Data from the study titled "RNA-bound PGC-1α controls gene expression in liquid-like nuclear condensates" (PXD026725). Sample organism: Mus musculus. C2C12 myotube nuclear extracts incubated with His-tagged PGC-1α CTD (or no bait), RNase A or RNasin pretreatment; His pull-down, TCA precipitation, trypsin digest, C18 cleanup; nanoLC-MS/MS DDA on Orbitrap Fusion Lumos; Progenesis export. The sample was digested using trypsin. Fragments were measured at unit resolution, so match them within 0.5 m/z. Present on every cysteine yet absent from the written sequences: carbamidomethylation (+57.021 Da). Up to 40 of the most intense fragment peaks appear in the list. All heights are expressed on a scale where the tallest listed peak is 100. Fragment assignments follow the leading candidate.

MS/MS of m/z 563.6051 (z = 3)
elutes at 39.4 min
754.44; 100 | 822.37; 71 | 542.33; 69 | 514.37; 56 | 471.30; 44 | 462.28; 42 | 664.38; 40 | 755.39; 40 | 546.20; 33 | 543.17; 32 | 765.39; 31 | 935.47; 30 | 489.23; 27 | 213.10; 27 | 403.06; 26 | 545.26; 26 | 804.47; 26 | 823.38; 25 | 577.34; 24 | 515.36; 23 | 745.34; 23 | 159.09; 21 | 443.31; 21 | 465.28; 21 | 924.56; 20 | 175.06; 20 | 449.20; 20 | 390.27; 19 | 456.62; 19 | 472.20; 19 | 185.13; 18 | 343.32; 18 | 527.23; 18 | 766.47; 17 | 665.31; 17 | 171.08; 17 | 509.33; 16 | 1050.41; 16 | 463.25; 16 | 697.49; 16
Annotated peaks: 159.09 W immonium | 175.06 y1 | 343.32 b3 | 443.31 a4 | 462.28 y3 | 463.25 y3 isotope | 471.30 b4 | 472.20 b4 isotope | 514.37 a5 | 542.33 b5 | 543.17 b5 isotope | 577.34 y4 | 664.38 y5 | 665.31 y5 isotope | 754.44 b7 | 755.39 b7 isotope | 765.39 y6 | 766.47 y6 isotope | 804.47 y7-H2O | 822.37 y7 | 823.38 y7 isotope | 924.56 b9 | 935.47 y8 | 1050.41 y9
Call: REGQAPDLGTSDWTR (very high)
Modified residues: none
Molecular formula: C70H109N23O26
Calculated monoisotopic mass: 1687.7914 Da
Bond coverage: 11 of 14
Source protein: Microtubule-associated protein tau (Mapt, P10637)
Organism: Mus musculus